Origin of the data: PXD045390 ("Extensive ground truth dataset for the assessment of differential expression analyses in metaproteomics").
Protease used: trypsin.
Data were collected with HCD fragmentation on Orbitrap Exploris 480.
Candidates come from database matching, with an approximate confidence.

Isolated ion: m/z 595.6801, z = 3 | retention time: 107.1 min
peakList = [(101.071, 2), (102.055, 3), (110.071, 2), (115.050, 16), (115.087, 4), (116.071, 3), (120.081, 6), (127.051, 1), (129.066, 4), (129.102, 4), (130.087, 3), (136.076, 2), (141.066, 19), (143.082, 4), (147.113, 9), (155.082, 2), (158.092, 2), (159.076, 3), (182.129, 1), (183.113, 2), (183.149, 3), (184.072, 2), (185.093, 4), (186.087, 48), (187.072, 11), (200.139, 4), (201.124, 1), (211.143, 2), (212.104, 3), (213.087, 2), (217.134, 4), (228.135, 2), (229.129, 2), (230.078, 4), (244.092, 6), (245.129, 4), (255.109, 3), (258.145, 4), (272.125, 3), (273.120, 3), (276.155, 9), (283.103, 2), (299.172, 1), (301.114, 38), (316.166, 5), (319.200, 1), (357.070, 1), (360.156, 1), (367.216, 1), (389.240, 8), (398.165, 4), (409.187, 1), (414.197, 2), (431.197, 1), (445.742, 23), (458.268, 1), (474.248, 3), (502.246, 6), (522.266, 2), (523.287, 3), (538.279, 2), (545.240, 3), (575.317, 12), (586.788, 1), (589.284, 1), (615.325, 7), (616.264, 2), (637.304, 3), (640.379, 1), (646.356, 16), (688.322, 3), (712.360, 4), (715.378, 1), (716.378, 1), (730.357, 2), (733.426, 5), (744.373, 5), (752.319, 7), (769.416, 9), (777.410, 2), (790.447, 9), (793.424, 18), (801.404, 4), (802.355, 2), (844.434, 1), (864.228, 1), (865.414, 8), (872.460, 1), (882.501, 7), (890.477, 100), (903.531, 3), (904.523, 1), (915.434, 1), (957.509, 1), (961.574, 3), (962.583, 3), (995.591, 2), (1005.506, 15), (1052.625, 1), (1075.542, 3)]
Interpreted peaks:
147.11 → y(1)
319.20 → y(3)
523.29 → y(5)
733.43 → y(7)
367.22 → y(7)^2+
790.45 → y(8)
903.53 → y(9)
640.38 → b(5)
769.42 → b(6)
882.50 → b(7)
995.59 → b(8)
129.10 → y(1)-H2O
130.09 → y(1)-NH3
200.14 → y(2)-H2O
201.12 → y(2)-NH3
101.07 → imm Q
102.06 → imm E
120.08 → imm F
Rank 1: IREIQELIGPLGFTAK
Reliability: 90%
PTMs: none
Molecular formula: C82H137N21O23
Monoisotopic mass: 1784.0196 Da
Explained intensity: 13%
Observed mass: 1784.018 Da
Order not shown by the fragments: I1-Q5, P10-L11, G12-F13, T14-A15
Likely interfering peptide: GGADPFAWIEK, charge 2, m/z 595.79; its peaks: b(2) 115.05, b(3) 186.09, y(2) 276.16, b(4) 301.11, y(3) 389.24, b(5) 398.17, b(6) 545.24, y(4) 575.32, y(5) 646.36, y(6) 793.42, b(8) 802.36, y(7) 890.48, b(9) 915.43, y(8) 1005.51